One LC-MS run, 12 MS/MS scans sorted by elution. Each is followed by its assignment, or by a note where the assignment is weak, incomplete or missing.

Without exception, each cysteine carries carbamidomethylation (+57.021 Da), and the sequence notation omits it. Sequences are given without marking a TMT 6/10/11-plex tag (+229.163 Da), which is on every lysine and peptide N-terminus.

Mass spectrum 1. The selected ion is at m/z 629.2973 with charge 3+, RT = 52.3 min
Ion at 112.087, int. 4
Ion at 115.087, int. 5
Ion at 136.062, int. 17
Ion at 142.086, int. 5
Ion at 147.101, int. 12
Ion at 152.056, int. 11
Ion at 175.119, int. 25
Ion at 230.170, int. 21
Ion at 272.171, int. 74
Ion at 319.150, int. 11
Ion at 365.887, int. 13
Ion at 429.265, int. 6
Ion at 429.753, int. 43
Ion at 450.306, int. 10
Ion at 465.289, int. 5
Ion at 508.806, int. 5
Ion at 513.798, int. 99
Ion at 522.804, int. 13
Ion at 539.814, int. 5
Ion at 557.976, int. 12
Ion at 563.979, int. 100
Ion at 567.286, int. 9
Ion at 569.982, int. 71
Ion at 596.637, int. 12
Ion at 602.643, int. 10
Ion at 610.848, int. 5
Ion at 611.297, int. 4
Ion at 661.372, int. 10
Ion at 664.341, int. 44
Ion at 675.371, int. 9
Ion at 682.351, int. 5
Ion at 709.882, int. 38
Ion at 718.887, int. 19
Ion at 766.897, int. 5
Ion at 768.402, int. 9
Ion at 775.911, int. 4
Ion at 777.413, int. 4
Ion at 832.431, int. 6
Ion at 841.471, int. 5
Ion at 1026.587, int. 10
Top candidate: AQTTARVS(ph)PPES(ph)PR, 0.98
Theoretical neutral mass: 1884.8699 Da
Annotation: b8-H3PO4 2+ = 513.798, y2 = 272.171, y6-H3PO4 = 664.341, b6 2+ = 429.753, y1 = 175.119, cleaved tag = 230.170, prec-H3PO4 3+ = 596.637, b8-H3PO4 = 1026.587, b11-H3PO4 2+ = 675.371, y5-H3PO4 = 567.286, b2 = 429.265, b10-H3PO4 2+ = 610.848, b6-NH3 = 841.471, immonium R-NH3 = 112.087

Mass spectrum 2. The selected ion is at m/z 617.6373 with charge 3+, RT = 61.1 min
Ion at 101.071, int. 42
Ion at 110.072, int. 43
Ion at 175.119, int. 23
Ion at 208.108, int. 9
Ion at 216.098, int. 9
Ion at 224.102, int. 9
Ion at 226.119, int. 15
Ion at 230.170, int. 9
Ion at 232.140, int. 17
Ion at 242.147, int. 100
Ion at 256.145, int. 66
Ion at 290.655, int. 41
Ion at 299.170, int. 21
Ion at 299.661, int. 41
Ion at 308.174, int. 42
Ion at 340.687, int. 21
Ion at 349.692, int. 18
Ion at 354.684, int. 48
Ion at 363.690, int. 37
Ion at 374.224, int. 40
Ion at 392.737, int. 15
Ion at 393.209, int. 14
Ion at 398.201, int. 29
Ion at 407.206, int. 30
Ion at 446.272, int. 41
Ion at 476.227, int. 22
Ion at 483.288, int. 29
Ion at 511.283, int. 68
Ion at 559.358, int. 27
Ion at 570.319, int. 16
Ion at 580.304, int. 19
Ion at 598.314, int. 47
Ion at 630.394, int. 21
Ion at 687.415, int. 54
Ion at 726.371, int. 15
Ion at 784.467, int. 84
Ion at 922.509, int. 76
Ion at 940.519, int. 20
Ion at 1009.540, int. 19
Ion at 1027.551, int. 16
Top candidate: GSHSQSSS(ph)PGALTLGR, 0.85 or GSHSQSS(ph)SPGALTLGR, 0.10
Theoretical neutral mass: 1849.8886 Da | Organism: Mus musculus
Annotation (first sequence): internal GAL = 242.147, y8 = 784.467, b3 = 511.283, b3 2+ = 256.145, y7 = 687.415, b5-H2O 2+ = 354.684, b4 = 598.314, immonium H = 110.072, immonium Q = 101.071, y4 = 446.272, b4 2+ = 299.661, b4-H2O 2+ = 290.655, b2 = 374.224, b5 2+ = 363.690, b6 2+ = 407.206, a3 = 483.288, b6-H2O 2+ = 398.201, y5 = 559.358, y1 = 175.119, y6 = 630.394, y10-H3PO4 = 940.519, b4-H2O = 580.304, y2 = 232.140, y11-H3PO4 = 1027.551, a4 = 570.319, y8 2+ = 392.737, b5 = 726.371, internal PGA = 226.119, internal SQ = 216.098, cleaved tag = 230.170

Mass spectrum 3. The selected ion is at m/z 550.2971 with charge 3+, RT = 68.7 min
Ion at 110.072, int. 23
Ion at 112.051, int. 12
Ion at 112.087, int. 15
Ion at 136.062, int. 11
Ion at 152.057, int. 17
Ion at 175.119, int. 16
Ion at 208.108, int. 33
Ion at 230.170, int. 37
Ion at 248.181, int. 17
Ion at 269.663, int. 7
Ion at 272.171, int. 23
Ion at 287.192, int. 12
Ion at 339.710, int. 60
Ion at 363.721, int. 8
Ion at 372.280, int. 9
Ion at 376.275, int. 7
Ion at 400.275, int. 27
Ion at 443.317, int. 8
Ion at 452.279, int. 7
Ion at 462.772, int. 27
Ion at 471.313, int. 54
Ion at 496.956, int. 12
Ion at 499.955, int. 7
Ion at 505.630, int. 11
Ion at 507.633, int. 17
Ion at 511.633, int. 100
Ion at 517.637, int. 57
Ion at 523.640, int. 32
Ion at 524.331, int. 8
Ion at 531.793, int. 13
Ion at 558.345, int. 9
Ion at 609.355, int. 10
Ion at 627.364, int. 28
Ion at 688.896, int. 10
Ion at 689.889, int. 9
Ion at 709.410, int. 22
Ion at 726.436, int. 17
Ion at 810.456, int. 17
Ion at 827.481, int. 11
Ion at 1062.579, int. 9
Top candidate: GLASS(ph)PTGGALRPR, 0.98
Theoretical neutral mass: 1647.8661 Da | Organism: Mus musculus
Annotation: prec-H3PO4 3+ = 517.637, b3 = 471.313, cleaved tag = 230.170, b5-H3PO4 = 627.364, y9 2+ = 462.772, b2 = 400.275, y2 = 272.171, y7-NH3 = 709.410, y7 = 726.436, y8-NH3 = 810.456, y1 = 175.119, immonium R-NH3 = 112.087, b1 = 287.192, y8 = 827.481, b13-H3PO4 2+ = 688.896, b4 = 558.345, a2 = 372.280, y4-NH3 = 524.331, a3 = 443.317, y7 2+ = 363.721

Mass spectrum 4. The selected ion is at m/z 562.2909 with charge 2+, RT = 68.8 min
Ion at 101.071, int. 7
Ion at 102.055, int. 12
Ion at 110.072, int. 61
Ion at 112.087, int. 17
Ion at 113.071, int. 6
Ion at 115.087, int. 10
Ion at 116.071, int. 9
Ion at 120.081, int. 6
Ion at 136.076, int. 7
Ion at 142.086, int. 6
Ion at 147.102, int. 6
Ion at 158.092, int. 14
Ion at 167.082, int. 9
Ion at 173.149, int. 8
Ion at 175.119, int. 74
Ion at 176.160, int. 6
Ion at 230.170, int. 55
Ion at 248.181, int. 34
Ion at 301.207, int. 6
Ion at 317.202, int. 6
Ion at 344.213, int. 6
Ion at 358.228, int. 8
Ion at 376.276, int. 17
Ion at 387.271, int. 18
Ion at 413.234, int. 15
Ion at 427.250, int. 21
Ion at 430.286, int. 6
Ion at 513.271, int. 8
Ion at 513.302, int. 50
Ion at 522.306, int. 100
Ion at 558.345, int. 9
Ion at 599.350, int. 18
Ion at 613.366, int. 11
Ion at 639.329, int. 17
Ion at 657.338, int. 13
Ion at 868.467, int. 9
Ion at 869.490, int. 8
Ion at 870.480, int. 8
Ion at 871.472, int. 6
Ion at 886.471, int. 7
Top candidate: AGS(ph)PDVLR, 0.99
Theoretical neutral mass: 1122.5637 Da
Annotation: y1 = 175.119, cleaved tag = 230.170, prec-H3PO4 2+ = 513.302, b3-H3PO4 = 427.250, y3 = 387.271, y5 = 599.350, immonium R-NH3 = 112.087, b5-H3PO4 = 639.329, y1-NH3 = 158.092, b2 = 358.228, b1 = 301.207

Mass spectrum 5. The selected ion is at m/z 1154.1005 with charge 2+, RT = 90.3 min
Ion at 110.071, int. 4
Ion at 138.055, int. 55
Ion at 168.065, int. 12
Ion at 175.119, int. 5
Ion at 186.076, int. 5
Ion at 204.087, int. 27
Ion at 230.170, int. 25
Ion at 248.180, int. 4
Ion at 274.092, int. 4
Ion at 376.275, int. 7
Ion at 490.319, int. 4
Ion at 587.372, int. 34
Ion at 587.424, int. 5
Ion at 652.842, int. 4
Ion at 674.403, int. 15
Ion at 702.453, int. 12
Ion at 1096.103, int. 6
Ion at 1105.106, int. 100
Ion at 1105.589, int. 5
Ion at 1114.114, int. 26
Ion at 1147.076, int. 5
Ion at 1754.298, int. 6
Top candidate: KDSGSSS(ph)VFAESPGGK, 0.25 or KDSGSS(ph)SVFAESPGGK, 0.20 or KDSGS(ph)SSVFAESPGGK, 0.20 or KDS(ph)GSSSVFAESPGGK, 0.20
Organism: Mus musculus
Annotation (first sequence): prec-H3PO4 2+ = 1105.106, y4 = 587.372, cleaved tag = 230.170, y5 = 674.403, b2 = 702.453, y1 = 376.275, b1 = 587.424, y3 = 490.319

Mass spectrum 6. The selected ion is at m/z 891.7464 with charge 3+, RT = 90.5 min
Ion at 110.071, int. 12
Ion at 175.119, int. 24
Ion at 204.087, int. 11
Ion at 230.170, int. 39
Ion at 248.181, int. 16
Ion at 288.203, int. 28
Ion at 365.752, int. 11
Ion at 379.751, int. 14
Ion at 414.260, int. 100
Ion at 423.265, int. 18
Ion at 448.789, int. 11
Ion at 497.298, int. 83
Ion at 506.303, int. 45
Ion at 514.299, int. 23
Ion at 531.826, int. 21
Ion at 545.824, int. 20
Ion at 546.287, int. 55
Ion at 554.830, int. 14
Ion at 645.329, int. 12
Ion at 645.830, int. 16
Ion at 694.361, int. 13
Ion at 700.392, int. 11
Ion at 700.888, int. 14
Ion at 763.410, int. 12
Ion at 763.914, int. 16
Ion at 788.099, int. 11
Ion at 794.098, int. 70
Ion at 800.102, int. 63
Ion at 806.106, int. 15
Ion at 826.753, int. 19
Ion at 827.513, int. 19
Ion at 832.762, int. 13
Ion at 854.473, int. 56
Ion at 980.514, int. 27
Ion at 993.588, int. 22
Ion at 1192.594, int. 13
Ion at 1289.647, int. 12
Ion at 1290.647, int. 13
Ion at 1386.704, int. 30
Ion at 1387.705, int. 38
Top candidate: YY(ph)LRVSTVTTHSS(ph)DSEVPSR, 0.05 or YY(ph)LRVSTVTTHS(ph)SDSEVPSR, 0.05 or YYLRVS(ph)TVTTHS(ph)SDSEVPSR, 0.05 or YY(ph)LRVSTVTTHSSDS(ph)EVPSR, 0.05
Annotation (first sequence): b6 2+ = 546.287, cleaved tag = 230.170, y1 = 175.119, b7 = 1192.594, immonium H = 110.071

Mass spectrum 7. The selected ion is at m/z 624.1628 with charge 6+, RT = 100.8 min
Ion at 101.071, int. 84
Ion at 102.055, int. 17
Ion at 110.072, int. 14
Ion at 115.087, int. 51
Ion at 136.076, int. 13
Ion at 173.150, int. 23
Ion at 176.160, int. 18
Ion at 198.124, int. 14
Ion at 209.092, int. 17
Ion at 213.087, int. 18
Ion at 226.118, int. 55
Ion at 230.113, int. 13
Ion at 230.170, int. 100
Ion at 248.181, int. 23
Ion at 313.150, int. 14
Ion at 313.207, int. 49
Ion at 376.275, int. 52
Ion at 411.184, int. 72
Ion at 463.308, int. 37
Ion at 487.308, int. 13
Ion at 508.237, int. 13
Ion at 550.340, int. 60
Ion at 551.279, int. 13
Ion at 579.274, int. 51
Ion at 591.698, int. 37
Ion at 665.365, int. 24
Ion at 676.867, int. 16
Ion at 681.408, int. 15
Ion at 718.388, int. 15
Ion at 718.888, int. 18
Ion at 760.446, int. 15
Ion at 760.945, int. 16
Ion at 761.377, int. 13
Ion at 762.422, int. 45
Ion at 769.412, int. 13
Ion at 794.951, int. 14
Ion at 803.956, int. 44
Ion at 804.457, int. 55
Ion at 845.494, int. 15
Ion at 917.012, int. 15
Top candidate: T(ph)PALS(ph)PQRPLTTQQPQSGTLKEPDSSK, 0.99
Theoretical neutral mass: 3738.9203 Da | Organism: Mus musculus
Annotation: cleaved tag = 230.170, immonium Q = 101.071, b1 = 411.184, y3 = 550.340, y11 2+ 13C = 804.457, internal PQ = 226.118, y1 = 376.275, b3 = 579.274, y5 = 762.422, y11 2+ = 803.956, y2 = 463.308, y4 = 665.365, internal PD = 213.087, immonium E = 102.055, y10 2+ 13C = 760.945, b10-H3PO4 2+ = 676.867, y10 2+ = 760.446, y8 2+ = 681.408, internal PQ-CO = 198.124, y11-H2O 2+ = 794.951, internal PQS = 313.150, b5-H3PO4 = 761.377, internal KE = 487.308, b2 = 508.237, internal TQ = 230.113, a3 = 551.279

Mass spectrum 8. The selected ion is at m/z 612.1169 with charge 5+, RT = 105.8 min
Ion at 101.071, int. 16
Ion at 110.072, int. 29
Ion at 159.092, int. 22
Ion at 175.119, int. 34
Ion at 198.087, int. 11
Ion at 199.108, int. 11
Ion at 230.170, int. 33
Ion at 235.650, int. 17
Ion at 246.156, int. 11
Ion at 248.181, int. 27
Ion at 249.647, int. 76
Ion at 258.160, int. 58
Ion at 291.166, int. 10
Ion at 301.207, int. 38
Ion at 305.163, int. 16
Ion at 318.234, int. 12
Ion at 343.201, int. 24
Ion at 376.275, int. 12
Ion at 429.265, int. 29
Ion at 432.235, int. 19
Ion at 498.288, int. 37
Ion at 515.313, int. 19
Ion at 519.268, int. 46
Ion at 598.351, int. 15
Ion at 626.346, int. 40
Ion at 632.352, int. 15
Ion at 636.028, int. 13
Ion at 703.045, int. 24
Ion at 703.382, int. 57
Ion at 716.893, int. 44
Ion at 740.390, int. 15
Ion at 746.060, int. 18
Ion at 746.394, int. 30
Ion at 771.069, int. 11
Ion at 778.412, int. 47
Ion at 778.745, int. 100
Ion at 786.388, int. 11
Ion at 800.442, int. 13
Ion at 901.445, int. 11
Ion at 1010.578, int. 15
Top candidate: AQS(ph)QPESDKDHERPLPALSWAR, 0.98
Theoretical neutral mass: 3055.5282 Da | Organism: Mus musculus
Annotation: y18 3+ 13C = 778.745, y6 = 703.382, y18 3+ = 778.412, y4 = 519.268, y12 2+ = 716.893, b4-H3PO4 = 626.346, b1 = 301.207, b3-H3PO4 = 498.288, y1 = 175.119, cleaved tag = 230.170, y17 3+ 13C = 746.394, b2 = 429.265, immonium H = 110.072, y16 3+ = 703.045, immonium W = 159.092, y3 = 432.235, y17 3+ = 746.060, immonium Q = 101.071, y5 = 632.352, y9 = 1010.578, y7 = 800.442, internal PESDKD = 901.445, y2 = 246.156

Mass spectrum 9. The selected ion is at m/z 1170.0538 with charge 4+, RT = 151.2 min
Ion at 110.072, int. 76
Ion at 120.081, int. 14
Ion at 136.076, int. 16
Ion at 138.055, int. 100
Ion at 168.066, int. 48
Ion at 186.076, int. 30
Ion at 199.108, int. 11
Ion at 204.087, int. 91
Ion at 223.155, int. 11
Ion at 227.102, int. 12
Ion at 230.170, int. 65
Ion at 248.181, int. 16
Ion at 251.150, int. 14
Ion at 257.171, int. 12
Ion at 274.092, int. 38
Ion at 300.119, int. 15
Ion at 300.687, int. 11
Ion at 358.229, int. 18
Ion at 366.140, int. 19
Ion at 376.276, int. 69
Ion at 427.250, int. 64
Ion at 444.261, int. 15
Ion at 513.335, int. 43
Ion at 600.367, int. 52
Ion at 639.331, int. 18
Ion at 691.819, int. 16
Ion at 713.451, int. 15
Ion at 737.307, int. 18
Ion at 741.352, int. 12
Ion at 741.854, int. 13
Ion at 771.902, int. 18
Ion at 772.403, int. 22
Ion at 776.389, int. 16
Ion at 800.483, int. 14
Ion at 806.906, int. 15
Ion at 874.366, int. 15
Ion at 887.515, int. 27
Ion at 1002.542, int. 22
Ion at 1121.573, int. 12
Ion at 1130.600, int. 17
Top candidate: QS(ph)PDHPTLGAS(ph)VLHITENGPTEVDYSPSDIQDSSLSHK, 0.45 or QS(ph)PDHPT(ph)LGASVLHITENGPTEVDYSPSDIQDSSLSHK, 0.35 or QS(ph)PDHPTLGASVLHITENGPTEVDYS(ph)PSDIQDSSLSHK, 0.05
Organism: Mus musculus
Annotation (first sequence): immonium H = 110.072, y1 = 376.276, cleaved tag = 230.170, b2-H3PO4 = 427.250, y3 = 600.367, y2 = 513.335, y6 = 887.515, y12 2+ 13C = 772.403, y7 = 1002.542, y12 2+ = 771.902, b4-H3PO4 = 639.331, b1 = 358.229, b4 = 737.307, y8 = 1130.600, b5-H3PO4 = 776.389, b11-H3PO4 2+ = 691.819, immonium Y = 136.076, internal PSD = 300.119, y6 2+ = 444.261, y4 = 713.451, b5 = 874.366, y13-NH3 2+ = 806.906, y5 = 800.483, internal LH = 251.150, b12-H3PO4 2+ 13C = 741.854, b12-H3PO4 2+ = 741.352, y2 2+ = 257.171, internal PT = 199.108, internal LH-CO = 223.155, y3 2+ = 300.687

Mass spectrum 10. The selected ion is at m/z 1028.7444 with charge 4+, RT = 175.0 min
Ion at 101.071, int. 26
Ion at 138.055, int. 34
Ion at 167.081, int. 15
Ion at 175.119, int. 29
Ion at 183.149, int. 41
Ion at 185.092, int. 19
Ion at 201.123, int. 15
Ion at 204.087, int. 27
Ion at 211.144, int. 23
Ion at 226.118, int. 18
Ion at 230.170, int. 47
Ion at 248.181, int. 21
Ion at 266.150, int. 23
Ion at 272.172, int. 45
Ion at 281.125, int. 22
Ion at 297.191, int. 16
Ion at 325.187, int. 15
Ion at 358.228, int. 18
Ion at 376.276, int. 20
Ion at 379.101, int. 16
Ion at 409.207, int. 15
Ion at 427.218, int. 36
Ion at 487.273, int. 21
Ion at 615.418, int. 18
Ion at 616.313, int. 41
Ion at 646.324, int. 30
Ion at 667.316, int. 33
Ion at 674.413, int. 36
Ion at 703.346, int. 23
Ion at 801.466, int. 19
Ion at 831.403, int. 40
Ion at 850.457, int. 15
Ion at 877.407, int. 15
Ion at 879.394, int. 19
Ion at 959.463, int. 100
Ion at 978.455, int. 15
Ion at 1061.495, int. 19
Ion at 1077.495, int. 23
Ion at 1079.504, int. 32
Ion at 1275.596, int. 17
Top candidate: QEESQQPLTDLSPAGVTVLGAFGDS(ph)PTPTPDHEEPR, 0.50 or QEESQQPLTDLS(ph)PAGVTVLGAFGDSPTPTPDHEEPR, 0.30 or QEESQQPLT(ph)DLSPAGVTVLGAFGDSPTPTPDHEEPR, 0.05
Organism: Mus musculus
Annotation (first sequence): b6 = 959.463, cleaved tag = 230.170, y2 = 272.172, b3 = 616.313, b5 = 831.403, internal PLTD = 427.218, y5 = 667.316, y1 = 175.119, immonium Q = 101.071, b4 = 703.346, y9 = 1077.495, b2 = 487.273, y7 = 879.394, internal PAG = 226.118, b1 = 358.228, y11 = 1275.596, internal PAGV = 325.187

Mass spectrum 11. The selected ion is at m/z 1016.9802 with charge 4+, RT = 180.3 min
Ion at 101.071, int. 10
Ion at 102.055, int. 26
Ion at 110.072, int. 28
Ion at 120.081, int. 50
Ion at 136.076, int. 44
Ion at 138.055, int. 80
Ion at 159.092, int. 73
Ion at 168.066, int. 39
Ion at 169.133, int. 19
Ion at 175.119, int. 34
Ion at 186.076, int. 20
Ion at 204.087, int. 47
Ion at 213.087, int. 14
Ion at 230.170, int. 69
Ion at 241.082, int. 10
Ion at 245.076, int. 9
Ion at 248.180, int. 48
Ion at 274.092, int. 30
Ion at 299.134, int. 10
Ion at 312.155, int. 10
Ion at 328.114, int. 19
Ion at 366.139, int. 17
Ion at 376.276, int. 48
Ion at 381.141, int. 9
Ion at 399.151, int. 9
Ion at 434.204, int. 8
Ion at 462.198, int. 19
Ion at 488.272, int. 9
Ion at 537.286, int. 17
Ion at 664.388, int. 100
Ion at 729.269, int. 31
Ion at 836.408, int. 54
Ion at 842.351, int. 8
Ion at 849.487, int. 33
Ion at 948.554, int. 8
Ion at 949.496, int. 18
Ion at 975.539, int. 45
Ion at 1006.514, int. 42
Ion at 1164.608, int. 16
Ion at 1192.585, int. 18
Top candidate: GSYNGQIGWFPSNY(ph)VTEEGDSPLGDHVGSLSEK, 0.40 or GSYNGQIGWFPSNYVTEEGDS(ph)PLGDHVGSLSEK, 0.35 or GSYNGQIGWFPS(ph)NYVTEEGDSPLGDHVGSLSEK, 0.10 or GSYNGQIGWFPSNYVT(ph)EEGDSPLGDHVGSLSEK, 0.05
Organism: Mus musculus
Annotation (first sequence): immonium W = 159.092, cleaved tag = 230.170, b6 = 836.408, immonium F = 120.081, y1 = 376.276, immonium Y = 136.076, b8 = 1006.514, y6 = 849.487, immonium H = 110.072, immonium E = 102.055, b7 = 949.496, b9 = 1192.585, b3 = 537.286, immonium Q = 101.071, internal PSN = 299.134, y7 = 948.554

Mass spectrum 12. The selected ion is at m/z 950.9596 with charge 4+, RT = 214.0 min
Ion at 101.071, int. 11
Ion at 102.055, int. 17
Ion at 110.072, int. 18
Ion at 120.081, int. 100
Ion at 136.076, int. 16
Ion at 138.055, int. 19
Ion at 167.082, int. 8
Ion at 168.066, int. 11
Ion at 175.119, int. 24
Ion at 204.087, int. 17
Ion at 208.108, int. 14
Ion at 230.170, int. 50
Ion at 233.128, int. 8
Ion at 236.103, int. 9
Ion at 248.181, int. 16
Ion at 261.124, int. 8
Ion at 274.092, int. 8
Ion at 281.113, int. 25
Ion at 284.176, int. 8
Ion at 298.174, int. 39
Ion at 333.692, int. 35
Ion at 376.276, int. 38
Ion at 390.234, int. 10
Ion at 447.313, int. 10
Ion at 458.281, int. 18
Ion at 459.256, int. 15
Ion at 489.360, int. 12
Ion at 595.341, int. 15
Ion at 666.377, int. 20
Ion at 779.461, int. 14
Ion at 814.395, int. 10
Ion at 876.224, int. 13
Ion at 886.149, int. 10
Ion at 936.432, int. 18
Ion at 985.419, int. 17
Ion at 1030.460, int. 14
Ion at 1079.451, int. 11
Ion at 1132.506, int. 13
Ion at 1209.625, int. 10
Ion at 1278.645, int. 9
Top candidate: LDHALSS(ph)PSS(ph)PCEEIKNLSLEAIQLCDR, 0.15 or LDHALSS(ph)PSSPCEEIKNLS(ph)LEAIQLCDR, 0.15 or LDHALSSPSS(ph)PCEEIKNLS(ph)LEAIQLCDR, 0.05
Annotation (first sequence): cleaved tag = 230.170, b3 2+ = 298.174, b4 2+ = 333.692, y1 = 175.119, b4 = 666.377, immonium H = 110.072, b2 = 458.281, immonium E = 102.055, b3 = 595.341, b5 = 779.461, immonium Q = 101.071, b5 2+ = 390.234

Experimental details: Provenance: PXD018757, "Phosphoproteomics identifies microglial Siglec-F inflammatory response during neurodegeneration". Source organism: Mus musculus. Peptides were generated by digestion with trypsin. Peptides were fragmented with HCD.